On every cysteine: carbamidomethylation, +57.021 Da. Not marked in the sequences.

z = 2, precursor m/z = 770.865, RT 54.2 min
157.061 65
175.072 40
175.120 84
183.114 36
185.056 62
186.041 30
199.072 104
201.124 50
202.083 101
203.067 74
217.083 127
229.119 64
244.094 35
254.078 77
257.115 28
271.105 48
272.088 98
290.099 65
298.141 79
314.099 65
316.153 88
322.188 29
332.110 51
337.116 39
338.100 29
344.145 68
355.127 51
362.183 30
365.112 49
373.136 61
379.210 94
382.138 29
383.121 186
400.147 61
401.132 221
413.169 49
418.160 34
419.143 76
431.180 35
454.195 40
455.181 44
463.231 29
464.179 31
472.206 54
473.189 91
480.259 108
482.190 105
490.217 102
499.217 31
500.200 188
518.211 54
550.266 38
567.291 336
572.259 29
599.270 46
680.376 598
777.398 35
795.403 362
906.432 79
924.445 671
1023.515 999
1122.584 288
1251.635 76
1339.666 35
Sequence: SN(+0.98)SEVVEDISTGFR
Conf.: 0.99
Chemical formula: C64H101N17O27
Intensity explained: 80%
Bond coverage: 12 of 13
Protein match: Tyrosine-protein kinase ITK/TSK (ITK, Q08881)
Location: 563-576
Protein's organism: Homo sapiens
Precursor neutral mass: 1539.715 Da
Stretches of unproven order: S1-N2
Peak identities: [(175.072, "a2"), (175.120, "y1"), (183.114, "int(IS-H2O)"), (185.056, "b2-H2O"), (186.041, "b2-NH3"), (199.072, "int(SE-H2O)"), (201.124, "int(IS)"), (203.067, "b2"), (217.083, "int(SE)"), (229.119, "int(EV)"), (272.088, "b3-H2O"), (290.099, "b3"), (298.141, "int(SEV-H2O)"), (314.099, "int(N(+0.98)SE-H2O)"), (316.153, "int(SEV)"), (322.188, "y2"), (332.110, "int(N(+0.98)SE)"), (344.145, "int(VED)"), (362.183, "y3-NH3"), (379.210, "y3"), (401.132, "b4-H2O"), (419.143, "b4"), (431.180, "int(N(+0.98)SEV)"), (463.231, "y4-NH3"), (480.259, "y4"), (490.217, "a5"), (500.200, "b5-H2O"), (518.211, "b5"), (550.266, "y5-NH3"), (567.291, "y5"), (599.270, "b6-H2O"), (680.376, "y6"), (777.398, "y7-H2O"), (795.403, "y7"), (906.432, "y8-H2O"), (924.445, "y8"), (1023.515, "y9"), (1122.584, "y10"), (1251.635, "y11")]

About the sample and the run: The sample was prepared from Homo sapiens. Digested with trypsin. The method of fragmentation was HCD.